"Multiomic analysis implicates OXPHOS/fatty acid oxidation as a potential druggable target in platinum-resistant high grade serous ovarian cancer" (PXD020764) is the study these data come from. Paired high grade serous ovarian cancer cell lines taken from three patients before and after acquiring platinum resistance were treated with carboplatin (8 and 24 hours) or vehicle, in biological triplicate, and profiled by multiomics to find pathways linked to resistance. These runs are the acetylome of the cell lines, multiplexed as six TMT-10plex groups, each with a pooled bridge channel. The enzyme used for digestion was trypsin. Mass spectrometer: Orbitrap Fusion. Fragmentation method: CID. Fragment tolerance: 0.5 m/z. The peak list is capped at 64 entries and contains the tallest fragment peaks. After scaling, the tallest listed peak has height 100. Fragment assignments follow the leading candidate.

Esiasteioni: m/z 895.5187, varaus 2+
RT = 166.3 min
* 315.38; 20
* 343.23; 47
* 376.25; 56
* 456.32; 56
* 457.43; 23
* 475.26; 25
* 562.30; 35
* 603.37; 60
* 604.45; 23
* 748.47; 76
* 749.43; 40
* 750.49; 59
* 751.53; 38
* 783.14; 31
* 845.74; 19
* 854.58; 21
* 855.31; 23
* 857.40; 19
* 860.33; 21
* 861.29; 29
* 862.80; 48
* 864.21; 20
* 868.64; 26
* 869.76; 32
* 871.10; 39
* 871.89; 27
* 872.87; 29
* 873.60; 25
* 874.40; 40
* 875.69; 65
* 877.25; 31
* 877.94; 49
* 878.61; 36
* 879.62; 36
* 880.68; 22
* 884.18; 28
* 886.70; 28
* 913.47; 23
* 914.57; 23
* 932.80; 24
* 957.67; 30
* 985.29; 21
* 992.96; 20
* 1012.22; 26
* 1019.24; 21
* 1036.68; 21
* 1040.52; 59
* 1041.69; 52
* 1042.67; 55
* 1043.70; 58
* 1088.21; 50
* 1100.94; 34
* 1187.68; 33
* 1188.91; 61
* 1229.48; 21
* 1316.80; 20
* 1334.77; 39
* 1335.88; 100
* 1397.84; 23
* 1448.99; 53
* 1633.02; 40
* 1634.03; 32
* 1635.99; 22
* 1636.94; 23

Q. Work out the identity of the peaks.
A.
y4	748.47
b3	603.37
y6	1040.52
b4	750.49
y1	376.25
b2	456.32
b6	1042.67
b1	343.23
y4 M+1	749.43
y8	1334.77
y3	562.30
y7	1187.68
p-H2O²⁺	886.70
y2	475.26
b2 M+1	457.43
b3 M+1	604.45
b5	913.47
a1	315.38

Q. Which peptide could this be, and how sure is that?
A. [TMT6plex]-LIFFYEWSVK[TMT6plex]
Reliability: 0.99

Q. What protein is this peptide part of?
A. Activator of 90 kDa heat shock protein ATPase homolog 1 (AHSA1, O95433), residues 77 to 86.